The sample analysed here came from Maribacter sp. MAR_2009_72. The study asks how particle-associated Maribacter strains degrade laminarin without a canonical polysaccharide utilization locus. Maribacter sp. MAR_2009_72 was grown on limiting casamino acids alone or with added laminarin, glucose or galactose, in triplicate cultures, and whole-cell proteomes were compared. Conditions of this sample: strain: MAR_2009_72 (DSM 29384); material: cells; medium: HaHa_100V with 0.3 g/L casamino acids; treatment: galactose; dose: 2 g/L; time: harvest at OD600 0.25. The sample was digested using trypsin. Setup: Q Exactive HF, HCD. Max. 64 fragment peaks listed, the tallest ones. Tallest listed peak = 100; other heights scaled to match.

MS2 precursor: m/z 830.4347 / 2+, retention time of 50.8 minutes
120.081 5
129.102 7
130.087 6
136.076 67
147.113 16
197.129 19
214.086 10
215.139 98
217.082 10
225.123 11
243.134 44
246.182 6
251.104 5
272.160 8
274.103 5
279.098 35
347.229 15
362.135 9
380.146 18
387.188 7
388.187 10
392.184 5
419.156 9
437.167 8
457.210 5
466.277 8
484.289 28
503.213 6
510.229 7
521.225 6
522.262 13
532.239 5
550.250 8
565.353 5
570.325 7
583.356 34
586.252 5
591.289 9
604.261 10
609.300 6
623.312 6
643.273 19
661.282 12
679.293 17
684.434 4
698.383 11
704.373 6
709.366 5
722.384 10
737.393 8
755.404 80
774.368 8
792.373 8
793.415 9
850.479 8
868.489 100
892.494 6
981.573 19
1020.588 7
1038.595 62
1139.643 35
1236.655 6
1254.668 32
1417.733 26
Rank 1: EIYDTGIIGDVHTVK
Assignment confidence: secure
PTMs: none | Precursor mass error: +2.0 ppm | Matched intensity: 85% | Backbone bonds with an ion: 13 of 14 | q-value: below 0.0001 | Measured neutral mass: 1658.855 Da
Fragment ions: 129.10 y1-H2O, 130.09 y1-NH3, 136.08 imm(Y), 147.11 y1, 215.14 a2, 217.08 int(DT), 225.12 b2-H2O, 243.13 b2, 246.18 y2, 251.10 int(YD-CO), 272.16 int(TGI), 274.10 int(DTG), 279.10 int(YD), 347.23 y3, 362.14 int(YDT-H2O), 380.15 int(YDT), 387.19 int(DTGI), 388.19 b3-H2O, 392.18 int(IYD), 437.17 int(YDTG), 466.28 y4-H2O, 484.29 y4, 503.21 b4-H2O, 521.23 b4, 570.33 y11 2+, 583.36 y5, 604.26 b5-H2O, 661.28 b6-H2O, 679.29 b6, 698.38 y6, 709.37 y13 2+, 737.39 y7-H2O, 755.40 y7, 774.37 b7-H2O, 792.37 b7, 850.48 y8-H2O, 868.49 y8, 981.57 y9, 1020.59 y10-H2O, 1038.60 y10, 1139.64 y11, 1236.66 y12-H2O, 1254.67 y12, 1417.73 y13